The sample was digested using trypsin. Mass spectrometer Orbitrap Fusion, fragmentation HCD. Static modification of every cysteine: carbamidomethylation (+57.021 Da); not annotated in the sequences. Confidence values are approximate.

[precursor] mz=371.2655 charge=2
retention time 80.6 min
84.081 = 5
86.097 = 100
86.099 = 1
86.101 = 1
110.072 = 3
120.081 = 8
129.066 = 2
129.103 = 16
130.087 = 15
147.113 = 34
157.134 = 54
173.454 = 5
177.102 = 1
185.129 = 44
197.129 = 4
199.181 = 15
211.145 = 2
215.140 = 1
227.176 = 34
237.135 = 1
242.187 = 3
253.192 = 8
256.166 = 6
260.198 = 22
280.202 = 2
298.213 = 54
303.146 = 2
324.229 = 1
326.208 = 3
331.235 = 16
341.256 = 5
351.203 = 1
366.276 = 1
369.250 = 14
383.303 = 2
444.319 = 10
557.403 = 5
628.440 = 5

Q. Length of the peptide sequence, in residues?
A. It contains 7 residues.

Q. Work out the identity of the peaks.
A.
y1	147.11
y2	260.20
y3	331.24
y4	444.32
y5	557.40
y6	628.44
b2	185.13
b3	298.21
y1-H2O	129.10
y1-NH3	130.09
y2-H2O	242.19
b3-H2O	280.20
a2	157.13
int(LL-CO)	199.18
int(LL)	227.18
int(ALLA)	369.25
K-NH3 immonium	84.08
L/I immonium	86.10

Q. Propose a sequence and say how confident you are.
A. LALLAIK
Posterior probability: 99%

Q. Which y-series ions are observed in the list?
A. y1, y2, y3, y4, y5 and y6.